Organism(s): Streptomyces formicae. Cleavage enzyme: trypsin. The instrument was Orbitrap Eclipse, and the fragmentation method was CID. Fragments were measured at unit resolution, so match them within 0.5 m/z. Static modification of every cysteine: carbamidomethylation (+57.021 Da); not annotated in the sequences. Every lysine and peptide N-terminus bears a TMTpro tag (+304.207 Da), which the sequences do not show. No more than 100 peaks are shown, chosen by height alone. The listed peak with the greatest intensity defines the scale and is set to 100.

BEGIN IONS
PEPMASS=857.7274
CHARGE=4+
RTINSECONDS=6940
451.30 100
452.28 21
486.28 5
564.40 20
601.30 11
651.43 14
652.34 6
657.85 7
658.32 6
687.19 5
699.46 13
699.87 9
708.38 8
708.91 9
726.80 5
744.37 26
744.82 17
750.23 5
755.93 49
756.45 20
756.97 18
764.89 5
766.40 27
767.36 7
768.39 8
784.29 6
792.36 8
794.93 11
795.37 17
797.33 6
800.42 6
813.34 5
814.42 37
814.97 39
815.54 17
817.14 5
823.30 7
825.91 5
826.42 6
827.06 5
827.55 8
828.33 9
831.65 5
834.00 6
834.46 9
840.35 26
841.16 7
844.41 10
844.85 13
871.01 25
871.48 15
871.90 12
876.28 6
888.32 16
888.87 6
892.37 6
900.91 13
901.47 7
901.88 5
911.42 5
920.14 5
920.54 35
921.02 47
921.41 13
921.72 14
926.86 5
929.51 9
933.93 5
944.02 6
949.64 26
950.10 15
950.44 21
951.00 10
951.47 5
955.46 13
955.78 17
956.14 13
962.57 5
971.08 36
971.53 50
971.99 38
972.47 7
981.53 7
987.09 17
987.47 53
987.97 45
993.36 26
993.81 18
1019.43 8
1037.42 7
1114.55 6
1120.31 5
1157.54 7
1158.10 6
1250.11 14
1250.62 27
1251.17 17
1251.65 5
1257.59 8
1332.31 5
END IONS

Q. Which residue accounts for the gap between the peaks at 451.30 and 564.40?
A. Spacing 113.10 -> leucine or isoleucine (L/I), residue mass 113.08.

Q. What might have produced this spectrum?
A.
- AIGTPAVGMVLTLVIVTDEENAYDSLK (99%)

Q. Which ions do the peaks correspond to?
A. 451.30 [y1] | 564.40 [y2] | 651.43 [y3] | 766.40 [y4] | 929.51 [y5] | 1114.55 [y7] | 794.93 [y11++] | 844.41 [y12++] | 900.91 [y13++] | 1257.59 [y20++] | 971.53 [b8] | 764.89 [b13++] | 814.97 [b14++] | 871.01 [b15++] | 921.02 [b16++] | 971.08 [b17++] | 1250.11 [b22++] | 755.93 [b13-H2O++] | 744.37 [b5 or y10++] | 452.28 [y1 iso1] | 652.34 [y3 iso1] | 767.36 [y4 iso1]

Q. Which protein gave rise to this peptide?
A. OpcA, an allosteric effector of glucose-6-phosphate dehydrogenase, actinobacterial (KY5_1862, A0A291Q515), residues 23 to 49.

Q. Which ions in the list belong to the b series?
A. b8, b13, b14, b15, b16, b17 and b22.